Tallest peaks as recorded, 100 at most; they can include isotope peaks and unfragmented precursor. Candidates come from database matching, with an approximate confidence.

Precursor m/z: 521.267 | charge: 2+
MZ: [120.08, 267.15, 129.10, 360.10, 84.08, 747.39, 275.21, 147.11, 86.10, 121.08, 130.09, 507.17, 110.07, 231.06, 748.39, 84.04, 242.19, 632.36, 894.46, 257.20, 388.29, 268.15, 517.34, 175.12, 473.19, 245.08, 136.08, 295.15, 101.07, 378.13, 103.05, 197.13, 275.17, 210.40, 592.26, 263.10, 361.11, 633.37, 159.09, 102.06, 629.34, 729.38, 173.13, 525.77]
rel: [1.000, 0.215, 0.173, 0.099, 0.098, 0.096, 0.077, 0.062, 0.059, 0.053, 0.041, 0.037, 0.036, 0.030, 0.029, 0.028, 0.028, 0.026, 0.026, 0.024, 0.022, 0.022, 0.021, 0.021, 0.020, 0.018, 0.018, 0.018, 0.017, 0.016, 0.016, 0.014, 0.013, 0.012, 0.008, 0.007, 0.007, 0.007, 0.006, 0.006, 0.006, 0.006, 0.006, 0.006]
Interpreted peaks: 84.04 imm(E-H2O), 84.08 imm(K-NH3), 86.10 imm(L/I), 102.06 imm(E), 120.08 imm(F), 121.08 imm(F) 13C, 129.10 y1-H2O, 130.09 y1-NH3, 147.11 y1, 231.06 int(DD), 242.19 int(IK), 245.08 int(DE), 257.20 y2-H2O, 263.10 int(FD), 267.15 a2, 268.15 a2 13C, 275.21 y2, 295.15 b2, 360.10 int(DDE), 361.11 int(DDE) 13C, 378.13 int(FDD), 388.29 y3, 473.19 int(DDEI), 507.17 int(FDDE), 517.34 y4, 632.36 y5, 633.37 y5 13C, 729.38 y6-H2O, 747.39 y6, 748.39 y6 13C, 894.46 y7
ID: FFDDEIKK
Estimated probability: 0.99
Modified residues: none
Molecular formula: C49H72N10O15
Calculated mass: 1040.5179 Da
Matched intensity: 93%
Bond coverage: 7 of 7
Measured neutral mass: 1040.519 Da

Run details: Species of origin: Toxoplasma gondii RH. Tachyzoites grown in HFF with 160 µM biotin for 18 h, lysed in RIPA; streptavidin magnetic bead capture, stringent washes, on-bead trypsin digestion; nanoLC-MS/MS on CSH C18 (2 h gradient), Q Exactive HF. Experimental condition: strain: RH; material: tachyzoites (purified from human foreskin fibroblasts); treatment: biotin 160 µM; time: 18 h; medium: D10 medium on human foreskin fibroblasts; extract: streptavidin pull-down of biotinylated proteins, on-bead trypsin digest. The protease used was trypsin.